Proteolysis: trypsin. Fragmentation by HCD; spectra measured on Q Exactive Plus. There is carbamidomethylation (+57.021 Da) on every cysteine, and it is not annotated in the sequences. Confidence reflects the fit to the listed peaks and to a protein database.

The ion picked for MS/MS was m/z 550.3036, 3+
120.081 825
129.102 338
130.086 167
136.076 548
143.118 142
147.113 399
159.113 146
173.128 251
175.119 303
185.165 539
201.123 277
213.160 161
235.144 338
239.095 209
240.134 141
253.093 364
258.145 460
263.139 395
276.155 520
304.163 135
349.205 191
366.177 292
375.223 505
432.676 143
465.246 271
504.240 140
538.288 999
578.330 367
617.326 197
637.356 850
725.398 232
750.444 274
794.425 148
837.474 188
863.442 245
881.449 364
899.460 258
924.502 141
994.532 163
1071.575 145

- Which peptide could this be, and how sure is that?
  LVDHLFSSLVYVEK (firm, 99%)

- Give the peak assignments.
  imm. F at 120.081, y1-H2O at 129.102, y1-NH3 at 130.086, imm. Y at 136.076, y1 at 147.113, SL-CO internal at 173.128, a2 at 185.165, SL internal at 201.123, b2 at 213.160, VY-CO internal at 235.144, DH internal at 253.093, y2-H2O at 258.145, VY internal at 263.139, y2 at 276.155, DHL internal at 366.177, y3 at 375.223, b4 at 465.246, y4 at 538.288, b5 at 578.330, y5 at 637.356, b6 at 725.398, y6 at 750.444, b7-H2O at 794.425, y7 at 837.474, b8-H2O at 881.449, b8 at 899.460, y8 at 924.502, b9-H2O at 994.532, y9 at 1071.575

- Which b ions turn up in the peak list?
  b2, b4, b5, b6 and b8.

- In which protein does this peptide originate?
  Major Facilitator Superfamily protein (GL50803_0017342, A8BKI4, Giardia intestinalis), residues 142 to 155; the same sequence is also encoded elsewhere (other genes: 2).

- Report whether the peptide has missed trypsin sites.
  None were missed.